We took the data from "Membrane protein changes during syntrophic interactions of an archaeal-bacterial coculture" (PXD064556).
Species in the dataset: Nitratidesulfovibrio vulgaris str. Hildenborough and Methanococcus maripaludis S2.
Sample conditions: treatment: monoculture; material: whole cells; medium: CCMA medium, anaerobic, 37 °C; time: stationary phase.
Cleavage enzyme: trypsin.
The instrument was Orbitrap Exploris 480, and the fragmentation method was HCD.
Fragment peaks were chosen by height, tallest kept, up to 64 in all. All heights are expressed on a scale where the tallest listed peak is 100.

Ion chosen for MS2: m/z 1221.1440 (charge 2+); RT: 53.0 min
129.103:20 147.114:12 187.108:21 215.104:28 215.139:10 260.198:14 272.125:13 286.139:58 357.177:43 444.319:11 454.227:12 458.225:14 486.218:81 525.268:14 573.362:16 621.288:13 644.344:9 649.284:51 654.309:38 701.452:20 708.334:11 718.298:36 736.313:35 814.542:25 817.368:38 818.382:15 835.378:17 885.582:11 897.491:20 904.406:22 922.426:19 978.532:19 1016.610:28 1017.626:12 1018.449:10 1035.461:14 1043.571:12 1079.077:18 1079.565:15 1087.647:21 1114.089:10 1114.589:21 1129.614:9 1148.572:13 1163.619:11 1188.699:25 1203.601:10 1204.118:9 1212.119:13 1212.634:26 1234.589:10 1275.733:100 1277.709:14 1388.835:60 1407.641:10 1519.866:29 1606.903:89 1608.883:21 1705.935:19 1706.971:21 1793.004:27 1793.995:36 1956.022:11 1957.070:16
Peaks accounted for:
147.11: y1
260.20: y2
444.32: y4
573.36: y5
701.45: y6
814.54: y7
885.58: y8
1016.61: y9
1087.65: y10
1188.70: y11
1275.73: y12
1388.84: y13
1519.87: y14
1606.90: y15
1705.94: y16
1793.00: y17
1956.02: y18
978.53: y18++
1114.09: y21++
1163.62: y22++
215.10: b2
286.14: b3
357.18: b4
486.22: b5
649.28: b6
736.31: b7
835.38: b8
922.43: b9
129.10: y1-H2O
718.30: b7-H2O
817.37: b8-H2O
904.41: b9-H2O
1035.46: b10-H2O
1407.64: b14-H2O
187.11: a2
458.23: a5
621.29: a6
1212.12: parent-H2O++
1212.63: parent-NH3++
272.13: AAE internal
1114.59: y21++ isotope
1794.00: y17 isotope
Proposed peptide: DVAAEYSVSMLSTAMALKEALIK
Est. probability: 0.99
Chemical formula: C107H181N25O35S2; Theoretical neutral mass: 2440.2593 Da; Mass error: +5.8 ppm; Bond coverage: 21 of 22; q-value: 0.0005; Observed mass: 2440.273 Da; Peptide ends: one end was not made by the enzyme; Residues the ladder does not order: A20-L21